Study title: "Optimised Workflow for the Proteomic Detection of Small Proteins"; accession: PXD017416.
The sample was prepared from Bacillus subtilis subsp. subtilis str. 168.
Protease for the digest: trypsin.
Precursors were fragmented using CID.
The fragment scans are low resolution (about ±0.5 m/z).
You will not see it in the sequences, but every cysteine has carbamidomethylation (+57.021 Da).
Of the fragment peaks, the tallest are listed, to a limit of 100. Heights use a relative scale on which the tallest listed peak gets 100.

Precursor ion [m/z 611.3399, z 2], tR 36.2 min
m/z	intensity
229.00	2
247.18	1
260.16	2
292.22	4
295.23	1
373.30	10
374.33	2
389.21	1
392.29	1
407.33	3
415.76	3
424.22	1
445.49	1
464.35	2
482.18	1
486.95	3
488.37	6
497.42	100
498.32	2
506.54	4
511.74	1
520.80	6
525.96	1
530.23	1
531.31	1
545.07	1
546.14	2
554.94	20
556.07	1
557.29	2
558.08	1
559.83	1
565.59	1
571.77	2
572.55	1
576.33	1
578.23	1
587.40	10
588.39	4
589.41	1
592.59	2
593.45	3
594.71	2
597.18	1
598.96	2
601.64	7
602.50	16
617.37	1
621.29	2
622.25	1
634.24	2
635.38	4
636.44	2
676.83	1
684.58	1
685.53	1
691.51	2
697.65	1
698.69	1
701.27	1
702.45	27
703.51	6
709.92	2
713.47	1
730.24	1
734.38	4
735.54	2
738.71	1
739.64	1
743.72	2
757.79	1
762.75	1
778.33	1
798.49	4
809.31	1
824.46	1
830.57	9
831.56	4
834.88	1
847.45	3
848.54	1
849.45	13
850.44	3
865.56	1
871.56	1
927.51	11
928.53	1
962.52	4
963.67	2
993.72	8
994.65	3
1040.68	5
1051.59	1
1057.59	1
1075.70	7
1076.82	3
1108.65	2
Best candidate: IDYKDVDLLK 0.99
Modified residues: none; Formula: C56H92N12O18; Precursor error: -0.0 ppm; Protein match: Small ribosomal subunit protein bS18 (rpsR, P21475); Residues: 26-35; Precursor neutral mass: 1220.665 Da; Stretches of unproven order: none
Labelled peaks: y3+ 373.30 | y3+ 13C 374.33 | y7++ 415.76 | y4+ 488.37 | y8++ 497.42 | y9++ 554.94 | y5+ 587.40 | y5+ 13C 588.39 | precursor-H2O++ 602.50 | b5+ 635.38 | b5+ 13C 636.44 | y6+ 702.45 | y6+ 13C 703.51 | b6+ 734.38 | b6+ 13C 735.54 | y7+ 830.57 | b7+ 849.45 | b7+ 13C 850.44 | b8+ 962.52 | b8+ 13C 963.67 | y8+ 993.72 | y8+ 13C 994.65 | b9+ 1075.70 | b9+ 13C 1076.82